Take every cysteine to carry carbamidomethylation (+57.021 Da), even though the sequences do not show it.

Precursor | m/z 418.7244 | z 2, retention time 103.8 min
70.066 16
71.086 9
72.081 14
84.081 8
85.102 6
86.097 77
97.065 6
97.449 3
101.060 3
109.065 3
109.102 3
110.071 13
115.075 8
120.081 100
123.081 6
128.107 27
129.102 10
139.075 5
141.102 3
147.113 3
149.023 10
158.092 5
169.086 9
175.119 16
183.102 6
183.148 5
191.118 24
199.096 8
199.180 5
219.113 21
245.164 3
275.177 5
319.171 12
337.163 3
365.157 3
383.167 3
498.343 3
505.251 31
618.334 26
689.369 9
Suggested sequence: FALWSGR - 99%
Formula: C40H57N11O9 | Calculated mass: 835.4341 Da | Mass error: +0.2 ppm | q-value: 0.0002 | Protein: Kalirin (Kalrn, A2CG49) | Residues: 1517-1523 | Organism: Mus musculus
Annotated peaks:
* 120.081 = Imm-F
* 86.097 = Imm-L/I
* 505.251 = y4
* 618.334 = y5
* 191.118 = a2
* 219.113 = b2
* 175.119 = y1
* 319.171 = y3
* 689.369 = y6
* 158.092 = y1-NH3

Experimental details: The origin of the sample is Mus musculus. Experimental condition: material: whole brain lysate immunoprecipitate; treatment: anti-Gαo IP, GDP; dose: 100 µM nucleotide; extract: gel plug in-gel tryptic digest. Digestion of the proteins employed trypsin. Analysis was carried out on Q Exactive Plus.